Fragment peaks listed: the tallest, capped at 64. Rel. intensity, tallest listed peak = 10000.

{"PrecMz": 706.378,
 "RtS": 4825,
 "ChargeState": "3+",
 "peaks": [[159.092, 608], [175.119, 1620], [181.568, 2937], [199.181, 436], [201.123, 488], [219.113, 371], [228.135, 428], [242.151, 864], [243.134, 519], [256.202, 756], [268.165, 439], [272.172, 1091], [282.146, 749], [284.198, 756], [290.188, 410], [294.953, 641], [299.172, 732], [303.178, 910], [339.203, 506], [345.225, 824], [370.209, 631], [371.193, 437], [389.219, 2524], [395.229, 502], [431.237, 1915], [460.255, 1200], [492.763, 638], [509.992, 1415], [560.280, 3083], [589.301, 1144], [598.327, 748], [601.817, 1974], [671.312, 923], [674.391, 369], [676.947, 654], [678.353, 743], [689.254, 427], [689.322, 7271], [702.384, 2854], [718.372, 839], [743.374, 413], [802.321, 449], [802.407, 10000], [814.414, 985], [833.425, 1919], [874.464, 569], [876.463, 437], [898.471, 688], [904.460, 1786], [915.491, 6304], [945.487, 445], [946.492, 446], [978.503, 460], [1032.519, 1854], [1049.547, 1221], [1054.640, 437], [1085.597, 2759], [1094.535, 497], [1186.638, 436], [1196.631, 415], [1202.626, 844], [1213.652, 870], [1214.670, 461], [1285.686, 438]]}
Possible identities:
  FAK(+42.01)AELMAQK(+42.01)LLEEQQR (0.80)
Neutral mass: 2116.112 Da
Ion assignments: y6 (802.41); y5 (689.32); y7 (915.49); y4 (560.28); b6 (702.38); y8 (1085.60); b3 (389.22); b10 2+ (601.82); b7 (833.43); y3 (431.24); b9 (1032.52); b8 (904.46); y1 (175.12); b4 (460.26); b5 (589.30); y5-H2O (671.31); y2 (303.18); y9 (1213.65); internal-AK(+42.01) (242.15); b10 (1202.63); internal-K(+42.01)L (284.20); internal-K(+42.01)L-CO (256.20); y9-H2O 2+ (598.33); internal-QK(+42.01) (299.17); y7-NH3 (898.47); internal-AQK(+42.01) (370.21); internal-EL (243.13); internal-K(+42.01)AE (371.19); a8 (876.46); y9-NH3 (1196.63); b2 (219.11); a6 (674.39)

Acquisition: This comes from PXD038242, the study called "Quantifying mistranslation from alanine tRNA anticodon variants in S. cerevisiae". The sample is from Saccharomyces cerevisiae. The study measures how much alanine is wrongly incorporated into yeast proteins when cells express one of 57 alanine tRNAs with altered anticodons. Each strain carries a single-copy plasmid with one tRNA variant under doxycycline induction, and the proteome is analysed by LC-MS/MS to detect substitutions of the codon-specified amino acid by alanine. Protein digestion was performed with trypsin. MS instrument: Orbitrap Eclipse | fragmentation: HCD.